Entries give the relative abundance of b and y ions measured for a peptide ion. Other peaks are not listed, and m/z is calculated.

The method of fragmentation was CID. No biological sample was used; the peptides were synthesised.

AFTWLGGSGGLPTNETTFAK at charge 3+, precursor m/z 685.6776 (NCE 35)
219.113;4 [b2]
320.160;4 [b3]
365.218;4 [y3]
504.753;100 [y9 2+]
506.240;12 [b4]
561.295;4 [y10 2+]
567.314;5 [y5]
589.806;2 [y11 2+]
618.317;9 [y12 2+]
619.324;32 [b5]
661.833;11 [y13 2+]
676.345;23 [b6]
696.356;4 [y6]
718.854;46 [y15 2+]
733.367;4 [b7]
775.396;25 [y16 2+]
810.399;7 [y7]
820.399;7 [b8]
868.436;18 [y17 2+]
877.420;4 [b9]
911.447;7 [y8]
918.960;27 [y18 2+]
934.442;12 [b10]
1008.500;39 [y9]
1047.526;30 [b11]

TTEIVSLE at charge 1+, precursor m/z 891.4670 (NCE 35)
332.145;8 [b3]
445.229;19 [b4]
447.245;15 [y4]
544.298;54 [b5]
560.329;8 [y5]
631.330;33 [b6]
689.372;4 [y6]
744.414;100 [b7]

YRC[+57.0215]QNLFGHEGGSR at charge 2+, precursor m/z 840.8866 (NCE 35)
262.151;1 [y2]
319.172;3 [y3]
320.172;14 [b2]
376.194;90 [y4]
480.202;10 [b3]
505.237;21 [y5]
537.260;1 [y10 2+]
588.772;19 [b9 2+]
601.289;2 [y11 2+]
608.261;10 [b4]
642.295;29 [y6]
653.293;31 [b10 2+]
681.304;31 [y12 2+]
699.317;72 [y7]
710.315;23 [b12 2+]
722.304;27 [b5]
753.831;18 [b13 2+]
759.355;9 [y13 2+]
835.388;4 [b6]
846.385;36 [y8]
959.469;35 [y9]
982.456;50 [b7]
1039.478;39 [b8]
1073.512;31 [y10]
1176.537;44 [b9]
1201.571;19 [y11]
1305.579;100 [b10]
1361.602;48 [y12]
1362.601;30 [b11]
1419.622;4 [b12]
1506.654;12 [b13]

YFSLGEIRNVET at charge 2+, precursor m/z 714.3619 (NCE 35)
249.108;4 [y2]
311.139;8 [b2]
348.177;1 [y3]
398.171;5 [b3]
462.219;4 [y4]
483.756;3 [b8 2+]
511.255;3 [b4]
515.780;4 [y9 2+]
540.777;7 [b9 2+]
559.296;10 [y10 2+]
568.277;7 [b5]
590.311;35 [b10 2+]
618.321;22 [y5]
632.830;12 [y11 2+]
654.833;100 [b11 2+]
697.319;61 [b6]
731.405;11 [y6]
810.403;8 [b7]
860.447;10 [y7]
917.469;29 [y8]
966.504;8 [b8]
1030.553;10 [y9]
1080.547;4 [b9]
1117.585;25 [y10]
1179.616;31 [b10]
1308.658;3 [b11]

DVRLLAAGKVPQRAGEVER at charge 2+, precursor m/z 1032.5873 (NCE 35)
403.230;2 [y3]
660.331;2 [y6]
831.476;4 [b16 2+]
847.489;2 [y16 2+]
881.010;3 [b17 2+]
924.562;3 [b9]
925.540;2 [y17 2+]
944.491;2 [y8]
945.531;81 [b18 2+]
975.074;100 [y18 2+]
1023.631;23 [b10]
1041.544;1 [y9]
1248.742;1 [b12]
1532.902;1 [b15]
1661.945;2 [b16]
1761.013;1 [b17]
1890.056;9 [b18]

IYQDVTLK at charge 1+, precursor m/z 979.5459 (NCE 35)
277.155;5 [b2]
361.245;81 [y3]
405.213;24 [b3]
460.313;97 [y4]
520.240;89 [b4]
575.340;76 [y5]
619.309;65 [b5]
703.398;62 [y6]
720.356;100 [b6]
833.440;66 [b7]
866.462;30 [y7]

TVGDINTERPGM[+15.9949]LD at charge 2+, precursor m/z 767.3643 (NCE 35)
247.129;1 [y2]
373.172;7 [b4]
394.164;2 [y3]
451.186;1 [y4]
486.256;9 [b5]
524.740;1 [y9 2+]
548.238;81 [y5]
581.282;2 [y10 2+]
600.299;12 [b6]
644.304;22 [b12 2+]
667.306;27 [y12 2+]
700.846;26 [b13 2+]
701.346;20 [b7]
704.340;48 [y6]
716.840;4 [y13 2+]
830.389;9 [b8]
833.382;22 [y7]
934.430;33 [y8]
986.490;100 [b9]
1048.473;60 [y9]
1140.564;1 [b11]
1161.557;13 [y10]
1276.584;4 [y11]
1287.600;2 [b12]
1333.605;30 [y12]

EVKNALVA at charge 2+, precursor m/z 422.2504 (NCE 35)
189.123;17 [y2]
229.118;8 [b2]
308.195;5 [y6 2+]
328.192;6 [b6 2+]
357.213;6 [b3]
377.727;100 [b7 2+]
487.287;5 [y5]
615.382;8 [y6]
655.377;17 [b6]
754.446;6 [b7]

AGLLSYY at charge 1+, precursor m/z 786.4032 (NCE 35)
242.150;5 [b3]
345.145;6 [y2]
355.234;13 [b4]
432.177;9 [y3]
442.266;28 [b5]
545.261;10 [y4]
605.329;100 [b6]
658.345;4 [y5]

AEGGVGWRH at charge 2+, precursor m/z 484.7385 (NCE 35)
156.077;9 [y1]
201.087;12 [b2]
258.108;4 [b3]
278.143;3 [y4 2+]
312.178;12 [y2]
315.130;6 [b4]
327.677;3 [y5 2+]
356.188;5 [y6 2+]
384.699;100 [y7 2+]
414.198;8 [b5]
449.220;9 [y8 2+]
471.220;2 [b6]
498.257;12 [y3]
555.279;81 [y4]
654.347;10 [y5]
657.299;2 [b7]
711.369;6 [y6]
768.390;33 [y7]
813.400;21 [b8]